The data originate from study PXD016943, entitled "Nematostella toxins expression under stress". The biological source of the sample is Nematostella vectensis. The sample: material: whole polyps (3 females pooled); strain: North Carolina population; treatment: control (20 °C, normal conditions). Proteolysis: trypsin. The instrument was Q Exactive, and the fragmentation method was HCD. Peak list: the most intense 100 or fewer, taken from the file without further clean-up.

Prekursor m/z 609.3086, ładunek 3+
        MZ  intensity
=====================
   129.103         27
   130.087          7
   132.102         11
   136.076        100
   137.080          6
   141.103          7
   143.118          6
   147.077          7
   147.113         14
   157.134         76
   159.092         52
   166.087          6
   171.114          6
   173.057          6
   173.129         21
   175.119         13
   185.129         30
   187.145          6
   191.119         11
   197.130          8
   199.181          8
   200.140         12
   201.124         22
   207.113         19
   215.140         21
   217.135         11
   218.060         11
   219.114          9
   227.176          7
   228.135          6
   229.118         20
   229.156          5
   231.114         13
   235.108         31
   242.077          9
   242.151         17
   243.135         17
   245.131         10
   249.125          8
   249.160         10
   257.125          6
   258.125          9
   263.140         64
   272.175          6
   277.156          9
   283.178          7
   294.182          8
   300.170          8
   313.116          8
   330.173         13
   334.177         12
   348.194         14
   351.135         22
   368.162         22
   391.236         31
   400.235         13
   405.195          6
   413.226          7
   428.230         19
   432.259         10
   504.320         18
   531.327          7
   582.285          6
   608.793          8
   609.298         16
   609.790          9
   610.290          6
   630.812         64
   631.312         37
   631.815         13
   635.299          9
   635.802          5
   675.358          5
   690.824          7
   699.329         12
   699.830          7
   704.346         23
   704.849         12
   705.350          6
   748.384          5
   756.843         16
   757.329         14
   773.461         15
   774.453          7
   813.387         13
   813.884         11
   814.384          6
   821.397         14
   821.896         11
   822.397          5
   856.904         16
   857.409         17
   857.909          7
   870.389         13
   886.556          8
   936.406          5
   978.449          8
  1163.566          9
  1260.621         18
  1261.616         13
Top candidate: ALYAFPGKDDEDLPFK (99%)
PTMs: none; Precursor error: +5.8 ppm; Backbone bonds with an ion: 11 of 15; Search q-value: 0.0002; Taxon: Nematostella vectensis; Precursor neutral mass: 1824.904 Da; Order not fixed by the main ion series: A1-L2, G7-K8, E11-D12
Assigned peaks: 147.11 = y1 +K | 294.18 = y2 +F | 391.24 = y3 +P | 504.32 = y4 +L | 748.38 = y6 +ED | 978.45 = y8 +DD | 1163.57 = y10 +GK | 582.29 = y10++ | 1260.62 = y11 +P | 630.81 = y11++ | 704.35 = y12++ +F | 821.40 = y14++ +YA | 185.13 = b2 +AL | 348.19 = b3 +Y | 129.10 = y1-H2O | 130.09 = y1-NH3 | 277.16 = y2-NH3 | 157.13 = a2 | 283.18 = PGK internal | 136.08 = Imm-Y | 137.08 = Imm-Y 13C | 631.31 = y11++ 13C | 631.82 = y11++ 13C2 | 704.85 = y12++ 13C | 705.35 = y12++ 13C2 | 821.90 = y14++ 13C | 822.40 = y14++ 13C2 | 1261.62 = y11 13C